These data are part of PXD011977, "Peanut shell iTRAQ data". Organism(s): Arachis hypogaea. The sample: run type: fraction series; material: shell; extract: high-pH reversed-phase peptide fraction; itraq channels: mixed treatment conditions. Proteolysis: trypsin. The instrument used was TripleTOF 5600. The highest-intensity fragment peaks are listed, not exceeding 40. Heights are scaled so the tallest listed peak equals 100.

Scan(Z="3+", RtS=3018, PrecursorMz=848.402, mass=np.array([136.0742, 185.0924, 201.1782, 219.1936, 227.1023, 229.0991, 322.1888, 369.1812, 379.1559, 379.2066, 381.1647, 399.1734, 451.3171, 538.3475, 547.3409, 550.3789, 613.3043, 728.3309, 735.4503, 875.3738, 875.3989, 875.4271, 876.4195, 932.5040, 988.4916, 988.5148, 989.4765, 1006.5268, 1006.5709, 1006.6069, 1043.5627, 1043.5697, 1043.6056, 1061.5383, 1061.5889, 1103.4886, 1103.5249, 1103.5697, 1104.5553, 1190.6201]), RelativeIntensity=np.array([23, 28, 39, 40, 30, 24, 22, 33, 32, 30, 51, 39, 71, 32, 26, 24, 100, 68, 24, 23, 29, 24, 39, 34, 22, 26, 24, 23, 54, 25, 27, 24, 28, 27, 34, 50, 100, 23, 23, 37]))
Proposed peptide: [Acetyl]-TTPSPSPSQSGASNVDLFDAYFGR
Confidence in the match: highly likely
Monoisotopic mass: 2542.1612 Da
Explained intensity: 21%
Backbone bonds with an ion: 5 of 23
Neutral mass: 2542.184 Da
Order taken from the database: T1-D16, A20-Y21, F22-R24
Assigned peaks: 613.30: y5, 728.33: y6, 379.21: y3, 227.10: b2-H2O, 875.40: y7, 136.07: imm(Y), 988.49: y8